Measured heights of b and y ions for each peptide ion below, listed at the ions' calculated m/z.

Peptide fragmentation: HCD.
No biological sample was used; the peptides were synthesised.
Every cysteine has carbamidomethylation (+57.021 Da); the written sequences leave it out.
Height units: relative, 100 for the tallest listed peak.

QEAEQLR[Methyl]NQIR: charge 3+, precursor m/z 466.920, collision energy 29
175.119	10	y1
258.108	3	b2
288.203	2	y2
329.146	2	b3
350.714	10	y5²⁺
407.256	22	y6²⁺
471.286	43	y7²⁺
530.305	8	y4
535.807	41	y8²⁺
571.325	100	y9²⁺
612.820	2	b10²⁺
635.847	18	y10²⁺

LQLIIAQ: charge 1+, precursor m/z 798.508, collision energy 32
147.076	10	y1
218.114	12	y2
242.150	69	b2
331.198	5	y3
355.234	100	b3
444.282	2	y4
468.318	32	b4
581.402	3	b5
652.439	2	b6

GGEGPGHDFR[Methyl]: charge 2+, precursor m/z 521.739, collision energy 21
115.050	4	b2
189.135	4	y1
244.093	3	b3
301.114	8	b4
336.203	100	y2
371.685	39	y6²⁺
400.196	86	y7²⁺
451.230	11	y3
455.188	2	b6
464.717	21	y8²⁺
493.228	9	y9²⁺
588.289	9	y4
592.247	9	b7
645.310	5	y5
707.274	90	b8
742.363	23	y6
799.385	10	y7
854.343	4	b9

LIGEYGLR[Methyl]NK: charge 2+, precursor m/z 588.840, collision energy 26
227.175	32	b2
261.156	2	y2
284.197	7	b3
382.724	3	y6²⁺
413.239	9	b4
431.272	3	y3
447.246	4	y7²⁺
475.756	72	y8²⁺
532.298	36	y9²⁺
576.303	1	b5
601.378	20	y5
764.441	31	y6
893.484	5	y7
916.525	3	b8
950.505	100	y8
1030.568	2	b9
1063.589	3	y9

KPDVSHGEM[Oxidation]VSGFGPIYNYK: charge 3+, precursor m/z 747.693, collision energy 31
147.113	22	y1
226.155	16	b2
310.176	25	y2
332.674	7	b6²⁺
341.182	6	b3
361.185	7	b7²⁺
399.213	12	y6²⁺
424.219	33	y3
425.706	47	b8²⁺
427.724	4	y7²⁺
440.250	7	b4
499.224	100	b9²⁺
501.258	2	y8²⁺
527.282	5	b5
548.758	23	b10²⁺
587.282	46	y4
592.274	14	b11²⁺
620.785	16	b12²⁺
664.341	16	b6
694.319	7	b13²⁺
700.366	10	y5
721.363	8	b7
722.830	22	b14²⁺
771.356	7	b15²⁺
797.419	31	y6
827.898	7	b16²⁺
850.405	11	b8
854.441	58	y7
857.898	7	y15²⁺
901.414	3	y16²⁺
950.949	6	y17²⁺
966.451	5	b18²⁺
997.441	10	b9
1001.509	17	y8
1008.462	9	y18²⁺
1047.983	5	b19²⁺
1056.988	16	y19²⁺
1058.531	48	y9
1096.509	5	b10
1145.563	59	y10
1240.563	4	b12
1244.631	10	y11
1387.631	4	b13
1444.653	5	b14
1577.730	3	y14

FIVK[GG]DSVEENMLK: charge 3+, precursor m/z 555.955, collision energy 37
147.113	93	y1
260.197	42	y2
261.160	96	b2
391.237	23	y3
505.280	37	y4
634.323	51	y5
653.819	18	y10²⁺
763.365	100	y6
862.434	32	y7
949.466	59	y8
1064.493	96	y9

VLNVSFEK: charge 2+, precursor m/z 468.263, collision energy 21
147.113	2	y1
213.160	31	b2
327.203	7	b3
362.187	1	y6²⁺
418.729	5	y7²⁺
423.224	2	y3
426.271	2	b4
510.256	12	y4
609.324	11	y5
723.367	100	y6
836.451	18	y7

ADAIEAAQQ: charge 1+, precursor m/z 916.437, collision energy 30
147.076	19	y1
187.071	7	b2
258.108	100	b3
275.135	23	y2
346.172	13	y3
371.193	24	b4
417.209	13	y4
500.235	23	b5
546.252	8	y5
571.272	36	b6
642.309	19	b7

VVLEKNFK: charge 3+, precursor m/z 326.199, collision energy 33
147.113	60	y1
199.144	13	b2
294.181	59	y2
389.727	22	y6²⁺
408.224	97	y3
439.261	4	y7²⁺
536.319	73	y4
665.362	100	y5
778.446	35	y6

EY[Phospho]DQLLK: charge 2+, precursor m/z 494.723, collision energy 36
147.113	100	y1
260.197	60	y2
373.080	12	b2
373.281	18	y3
501.340	6	y4
616.165	7	b4
616.366	13	y5
729.249	1	b5
859.396	6	y6